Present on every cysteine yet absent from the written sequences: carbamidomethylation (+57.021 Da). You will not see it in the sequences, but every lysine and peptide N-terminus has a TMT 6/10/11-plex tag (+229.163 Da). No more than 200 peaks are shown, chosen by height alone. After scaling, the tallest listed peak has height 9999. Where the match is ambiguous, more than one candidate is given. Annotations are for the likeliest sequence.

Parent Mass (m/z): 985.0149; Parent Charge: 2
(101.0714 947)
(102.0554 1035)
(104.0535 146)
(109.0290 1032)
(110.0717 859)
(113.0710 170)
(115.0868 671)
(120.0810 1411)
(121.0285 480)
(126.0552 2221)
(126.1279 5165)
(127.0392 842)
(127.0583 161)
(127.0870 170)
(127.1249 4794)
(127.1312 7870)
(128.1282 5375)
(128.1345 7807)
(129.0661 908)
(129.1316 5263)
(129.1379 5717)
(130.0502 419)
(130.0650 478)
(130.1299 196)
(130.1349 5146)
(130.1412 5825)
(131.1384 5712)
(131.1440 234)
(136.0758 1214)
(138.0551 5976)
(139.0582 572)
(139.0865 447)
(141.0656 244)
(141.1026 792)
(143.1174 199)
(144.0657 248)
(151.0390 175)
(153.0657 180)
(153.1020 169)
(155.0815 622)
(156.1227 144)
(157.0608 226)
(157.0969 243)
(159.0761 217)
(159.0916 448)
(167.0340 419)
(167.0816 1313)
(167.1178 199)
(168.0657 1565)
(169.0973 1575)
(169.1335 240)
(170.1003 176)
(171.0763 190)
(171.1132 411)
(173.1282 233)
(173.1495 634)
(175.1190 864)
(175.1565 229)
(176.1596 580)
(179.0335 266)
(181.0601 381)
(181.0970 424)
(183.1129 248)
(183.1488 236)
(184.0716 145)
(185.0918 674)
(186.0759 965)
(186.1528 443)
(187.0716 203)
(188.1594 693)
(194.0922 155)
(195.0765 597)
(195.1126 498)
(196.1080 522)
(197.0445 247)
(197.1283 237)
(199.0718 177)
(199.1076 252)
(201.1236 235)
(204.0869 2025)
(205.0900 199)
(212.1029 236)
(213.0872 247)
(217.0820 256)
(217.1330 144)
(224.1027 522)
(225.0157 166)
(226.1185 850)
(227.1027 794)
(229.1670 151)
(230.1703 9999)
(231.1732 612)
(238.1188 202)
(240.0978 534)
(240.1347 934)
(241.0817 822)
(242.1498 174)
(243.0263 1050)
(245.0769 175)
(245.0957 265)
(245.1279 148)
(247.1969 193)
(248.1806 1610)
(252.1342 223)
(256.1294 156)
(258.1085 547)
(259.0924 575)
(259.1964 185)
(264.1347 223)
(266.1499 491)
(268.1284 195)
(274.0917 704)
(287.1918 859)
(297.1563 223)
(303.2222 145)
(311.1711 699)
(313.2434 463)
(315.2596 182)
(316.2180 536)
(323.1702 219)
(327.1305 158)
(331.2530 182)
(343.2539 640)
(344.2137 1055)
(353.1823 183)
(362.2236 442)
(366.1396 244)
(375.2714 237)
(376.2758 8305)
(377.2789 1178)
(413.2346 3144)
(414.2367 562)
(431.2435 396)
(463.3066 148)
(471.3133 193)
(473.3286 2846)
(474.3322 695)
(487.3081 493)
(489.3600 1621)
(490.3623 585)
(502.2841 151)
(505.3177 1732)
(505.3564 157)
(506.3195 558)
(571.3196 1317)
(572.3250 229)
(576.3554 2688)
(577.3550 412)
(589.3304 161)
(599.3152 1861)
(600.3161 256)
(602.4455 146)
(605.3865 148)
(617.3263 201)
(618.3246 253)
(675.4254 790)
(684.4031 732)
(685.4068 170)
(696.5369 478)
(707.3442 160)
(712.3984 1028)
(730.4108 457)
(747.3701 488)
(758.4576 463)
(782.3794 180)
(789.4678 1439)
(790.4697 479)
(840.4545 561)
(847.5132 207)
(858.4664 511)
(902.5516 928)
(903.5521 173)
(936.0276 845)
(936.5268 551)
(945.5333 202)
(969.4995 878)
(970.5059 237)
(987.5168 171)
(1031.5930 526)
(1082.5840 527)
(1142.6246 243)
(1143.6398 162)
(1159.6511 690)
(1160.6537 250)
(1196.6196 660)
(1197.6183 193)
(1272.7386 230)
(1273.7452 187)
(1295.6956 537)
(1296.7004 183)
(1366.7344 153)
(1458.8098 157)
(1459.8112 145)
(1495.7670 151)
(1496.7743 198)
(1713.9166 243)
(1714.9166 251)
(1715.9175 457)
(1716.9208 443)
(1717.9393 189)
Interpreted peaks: 230.17: cleaved tag, 376.28: y1, 127.13: reporter, 128.13: reporter, 130.14: reporter, 129.14: reporter, 131.14: reporter, 128.13: reporter, 129.13: reporter, 126.13: reporter, 130.13: reporter, 127.12: reporter, 413.23: b3-H3PO4, 576.36: y3, 599.32: b4-H3PO4, 505.32: y2, 789.47: y5, 571.32: y8-H2O^2+, 377.28: y1 M+1, 344.21: b2, 102.06: imm(E), 712.40: b5-H3PO4, 101.07: imm(Q), 902.55: y6, 969.50: b7-H3PO4, 287.19: b1, 936.03: precursor-H3PO4^2+, 675.43: y4, 1159.65: y8, 1196.62: b9-H3PO4, 231.17: cleaved tag M+1, 414.24: b3-H3PO4 M+1, 840.45: b6-H3PO4, 506.32: y2 M+1, 936.53: precursor-H3PO4^2+ M+1, 1295.70: b10-H3PO4, 316.22: a2, 1082.58: b8-H3PO4, 1031.59: y7, 487.31: y2-H2O, 790.47: y5 M+1, 159.09: imm(W), 577.36: y3 M+1, 600.32: b4-H3PO4 M+1, 1160.65: y8 M+1, 1142.62: y8-NH3, 970.51: b7-H3PO4 M+1, 131.14: reporter, 1272.74: y9, 1496.77: b12-H3PO4 M+1, 130.13: reporter, 1197.62: b9-H3PO4 M+1, 1273.75: y9 M+1, 259.20: a1, 1296.70: b10-H3PO4 M+1, 903.55: y6 M+1, 1143.64: y8-NH3 M+1, 1458.81: y10, 1366.73: b11-H3PO4, 1495.77: b12-H3PO4, 1459.81: y10 M+1
Top hit: GGS[Phospho]WIQEINVAEK (99%)
Calculated monoisotopic mass: 1968.0123 Da
Taxon: Homo sapiens
Observed mass: 1968.015 Da
Order not shown by the fragments: none

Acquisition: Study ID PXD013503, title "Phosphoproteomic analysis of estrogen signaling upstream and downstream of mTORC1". Organism of origin: Homo sapiens. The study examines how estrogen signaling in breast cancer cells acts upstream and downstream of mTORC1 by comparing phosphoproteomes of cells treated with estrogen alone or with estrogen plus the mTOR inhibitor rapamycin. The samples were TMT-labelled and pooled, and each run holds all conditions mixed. Experimental condition: strain: MCF-7; material: cells; mixed conditions: estrogen; estrogen plus rapamycin. Spectrometer: Q Exactive.